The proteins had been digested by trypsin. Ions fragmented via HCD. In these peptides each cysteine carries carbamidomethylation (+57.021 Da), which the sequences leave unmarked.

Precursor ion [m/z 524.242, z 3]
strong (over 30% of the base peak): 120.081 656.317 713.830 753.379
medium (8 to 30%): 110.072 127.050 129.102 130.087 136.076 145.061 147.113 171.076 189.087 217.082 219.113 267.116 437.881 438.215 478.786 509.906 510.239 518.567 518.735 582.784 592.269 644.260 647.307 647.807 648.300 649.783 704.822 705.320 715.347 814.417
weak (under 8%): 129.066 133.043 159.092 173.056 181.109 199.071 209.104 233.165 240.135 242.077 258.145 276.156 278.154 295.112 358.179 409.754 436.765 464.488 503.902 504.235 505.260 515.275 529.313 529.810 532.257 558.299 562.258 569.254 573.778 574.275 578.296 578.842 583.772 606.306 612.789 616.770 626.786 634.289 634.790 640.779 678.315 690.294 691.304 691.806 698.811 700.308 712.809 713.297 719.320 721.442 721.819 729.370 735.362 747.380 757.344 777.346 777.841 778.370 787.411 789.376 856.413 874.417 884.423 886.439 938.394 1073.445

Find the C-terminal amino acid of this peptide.
Lysine [K].

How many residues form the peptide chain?
A total of 11 residues.

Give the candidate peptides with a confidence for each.
[+43.0058]-TDFTCRWREEK
Estimated confidence: 99%

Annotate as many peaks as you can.
- 120.08: imm(F)
- 129.10: y1-18
- 130.09: y1-17
- 133.04: imm(C(cam))
- 145.06: b1
- 147.11: y1
- 159.09: imm(W)
- 242.08: b2-18
- 258.15: y2-18
- 276.16: y2
- 437.88: y9^3
- 438.22: y9^3 M+1
- 518.57: precursor-17^3
- 532.26: y7^2
- 573.78: y8-18^2
- 574.28: y8-17^2
- 582.78: y8^2
- 647.31: y9-18^2
- 647.81: y9-17^2
- 656.32: y9^2
- 704.82: y10-18^2
- 705.32: y10-17^2
- 712.81: b10^2
- 713.83: y10^2
- 729.37: y5-18
- 747.38: y5
Likely also present: HAFGCALVHTSGWK, charge 3, m/z 524.26; its peaks: b2 209.10, y5 578.30, b6 644.26, b7 757.34, y7 814.42, b8 856.41